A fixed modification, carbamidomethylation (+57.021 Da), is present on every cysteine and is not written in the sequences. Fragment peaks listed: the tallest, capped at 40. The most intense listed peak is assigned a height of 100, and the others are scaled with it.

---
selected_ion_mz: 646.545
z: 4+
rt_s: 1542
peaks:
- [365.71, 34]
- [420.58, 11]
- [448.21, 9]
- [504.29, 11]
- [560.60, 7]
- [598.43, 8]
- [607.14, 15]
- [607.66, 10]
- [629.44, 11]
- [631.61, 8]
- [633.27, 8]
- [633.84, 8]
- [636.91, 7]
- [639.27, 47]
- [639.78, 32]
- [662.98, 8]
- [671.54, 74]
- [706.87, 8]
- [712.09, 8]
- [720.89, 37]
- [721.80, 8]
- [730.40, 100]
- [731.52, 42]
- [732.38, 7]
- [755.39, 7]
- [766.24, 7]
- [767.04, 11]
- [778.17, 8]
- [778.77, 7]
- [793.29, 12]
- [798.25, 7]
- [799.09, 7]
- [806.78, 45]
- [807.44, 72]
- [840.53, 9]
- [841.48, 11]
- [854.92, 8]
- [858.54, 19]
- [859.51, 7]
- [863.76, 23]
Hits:
- DNHHQGSHGDGAQVN[Deamidated]GIQPEEISR: probable, 85%
Modifications: deamidation on N15
Backbone bonds with an ion: 7 of 23
Protein match: General vesicular transport factor p115 (Uso1, Q9Z1Z0)
Organism: Mus musculus
Peak identities: 365.71 is y6++; 448.21 is b13+++ or b8-H2O++; 504.29 is y4 or b4; 598.43 is b12-H2O++; 607.14 is b12++; 633.27 is y5; 671.54 is b13++; 720.89 is b14++; 730.40 is y6; 731.52 is y6 13C; 806.78 is b16++; 840.53 is y7-H2O; 841.48 is y7-NH3; 858.54 is y7; 859.51 is y7 13C; 863.76 is b17++

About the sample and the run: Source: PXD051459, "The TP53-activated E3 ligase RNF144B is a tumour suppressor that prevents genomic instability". Biological source: Mus musculus. Sample details: material: oncogene-expressing (E1A, HRas G12V) mouse embryonic fibroblasts; genotype: control shRNA (Renilla); medium: DMEM with 10% FBS. Proteolysis: trypsin. The peptide ions were fragmented by HCD; the mass spectrometer was Orbitrap Eclipse. Fragment m/z values are accurate only to about 0.5.